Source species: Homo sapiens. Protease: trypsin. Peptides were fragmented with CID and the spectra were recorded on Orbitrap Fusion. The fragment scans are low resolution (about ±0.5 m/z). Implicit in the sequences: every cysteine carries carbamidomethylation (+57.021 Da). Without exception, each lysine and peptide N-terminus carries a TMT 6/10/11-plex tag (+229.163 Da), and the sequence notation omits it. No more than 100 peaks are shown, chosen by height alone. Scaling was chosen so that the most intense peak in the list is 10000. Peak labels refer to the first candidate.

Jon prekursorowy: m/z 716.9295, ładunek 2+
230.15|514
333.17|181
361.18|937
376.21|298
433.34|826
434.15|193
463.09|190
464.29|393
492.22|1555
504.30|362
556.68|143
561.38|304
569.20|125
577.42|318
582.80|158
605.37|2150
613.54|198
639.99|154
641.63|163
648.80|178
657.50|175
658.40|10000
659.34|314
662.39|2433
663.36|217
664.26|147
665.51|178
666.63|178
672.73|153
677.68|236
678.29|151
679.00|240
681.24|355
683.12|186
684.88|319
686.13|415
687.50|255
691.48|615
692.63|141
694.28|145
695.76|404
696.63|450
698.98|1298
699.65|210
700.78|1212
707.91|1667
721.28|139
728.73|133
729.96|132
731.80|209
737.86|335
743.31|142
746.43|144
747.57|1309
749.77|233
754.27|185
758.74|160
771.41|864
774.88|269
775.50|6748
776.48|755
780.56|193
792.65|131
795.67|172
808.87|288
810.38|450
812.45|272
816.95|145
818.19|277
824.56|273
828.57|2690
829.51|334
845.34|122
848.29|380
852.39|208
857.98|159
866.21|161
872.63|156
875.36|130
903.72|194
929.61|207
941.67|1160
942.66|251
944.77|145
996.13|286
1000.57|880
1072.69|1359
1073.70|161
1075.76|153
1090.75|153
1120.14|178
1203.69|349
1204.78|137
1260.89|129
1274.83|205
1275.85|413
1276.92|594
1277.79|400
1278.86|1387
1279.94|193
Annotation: b1+ = 361.18; y1+ = 376.21; y2+ = 433.34; y2+ isotope = 434.15; a2+ = 464.29; b2+ = 492.22; y3+ = 504.30; y4+ = 561.38; a3+ = 577.42; b3+ = 605.37; y5+ = 658.40; y5+ isotope = 659.34; b4+ = 662.39; b4+ isotope = 663.36; precursor-H2O++ = 707.91; a5+ = 747.57; y6+ = 771.41; b5+ = 775.50; b5+ isotope = 776.48; y7+ = 828.57; y7+ isotope = 829.51; b7+ = 929.61; y8+ = 941.67; y8+ isotope = 942.66; b8+ = 1000.57; y9+ = 1072.69; y9+ isotope = 1073.70
First choice: MMIGLPGAGK, strong, 90%
Modified residues: only the fixed ones; Molecular formula: C58[13C]8H115N13[15N]2O15S2; Calculated mass: 1431.8348 Da; Protein: Heterogeneous nuclear ribonucleoprotein U (HNRNPU, Q00839); Location: 501-510; Protein's organism: Homo sapiens; Neutral mass: 1431.844 Da; Residues the ladder does not order: none